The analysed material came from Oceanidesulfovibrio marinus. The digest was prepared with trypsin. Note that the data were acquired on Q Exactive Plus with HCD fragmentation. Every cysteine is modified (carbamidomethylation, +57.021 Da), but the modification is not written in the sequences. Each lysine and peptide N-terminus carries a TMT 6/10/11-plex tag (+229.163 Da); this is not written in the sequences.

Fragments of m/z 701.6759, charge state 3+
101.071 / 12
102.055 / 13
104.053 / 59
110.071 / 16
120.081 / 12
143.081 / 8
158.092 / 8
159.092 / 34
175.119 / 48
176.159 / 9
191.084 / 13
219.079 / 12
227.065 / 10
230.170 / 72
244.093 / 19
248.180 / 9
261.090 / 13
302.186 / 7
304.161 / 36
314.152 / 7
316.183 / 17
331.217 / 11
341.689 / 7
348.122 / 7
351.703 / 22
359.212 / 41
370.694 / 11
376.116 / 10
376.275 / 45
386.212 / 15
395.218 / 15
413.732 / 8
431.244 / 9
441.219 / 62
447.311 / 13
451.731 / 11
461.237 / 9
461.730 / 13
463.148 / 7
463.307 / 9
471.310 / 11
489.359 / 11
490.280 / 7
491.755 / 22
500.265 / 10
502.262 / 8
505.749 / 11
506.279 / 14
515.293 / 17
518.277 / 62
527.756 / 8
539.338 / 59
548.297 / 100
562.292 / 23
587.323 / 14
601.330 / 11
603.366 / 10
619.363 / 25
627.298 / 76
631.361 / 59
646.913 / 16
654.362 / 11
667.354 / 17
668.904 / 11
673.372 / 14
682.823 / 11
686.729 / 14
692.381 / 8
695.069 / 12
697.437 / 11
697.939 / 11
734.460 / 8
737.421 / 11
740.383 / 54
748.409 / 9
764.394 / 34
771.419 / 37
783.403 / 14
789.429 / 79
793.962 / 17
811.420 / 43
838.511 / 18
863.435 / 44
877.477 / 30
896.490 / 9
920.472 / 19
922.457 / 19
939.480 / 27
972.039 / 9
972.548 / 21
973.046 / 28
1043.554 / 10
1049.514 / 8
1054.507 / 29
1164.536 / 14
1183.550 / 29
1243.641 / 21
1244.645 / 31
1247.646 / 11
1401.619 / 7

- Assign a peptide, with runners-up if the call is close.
  SNSLASMEDQALWHER
Probability: 99%

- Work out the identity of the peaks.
  y1	175.12
y2	304.16
y3	441.22
y4	627.30
y4^2	314.15
y5	740.38
y5^2	370.69
y6	811.42
y7	939.48
y8	1054.51
y8^2	527.76
y9	1183.55
y11	1401.62
b2	431.24
b3	518.28
b4	631.36
b6	789.43
b7	920.47
b8	1049.51
b9	1164.54
y1-NH3	158.09
y7-NH3	922.46
y7-H2O^2	461.24
y7-NH3^2	461.73
b3-H2O	500.27
b6-H2O	771.42
a3	490.28
a4	603.37
SM-CO internal	191.08
SM internal	219.08
DQ internal	244.09
ME internal	261.09
SME internal	348.12
MED internal	376.12
SMED internal	463.15
imm(Q)	101.07
imm(E)	102.06
imm(M)	104.05
imm(H)	110.07
imm(W)	159.09
intact tag	230.17
Likely also present: EFIEDYK, 2+, precursor 701.39. Ions: y1 376.28, b2 506.28, y2 539.34, b3 619.36, y3 654.36, b4 748.41, y4 783.40, b5 863.44, y5 896.49, y6 1043.55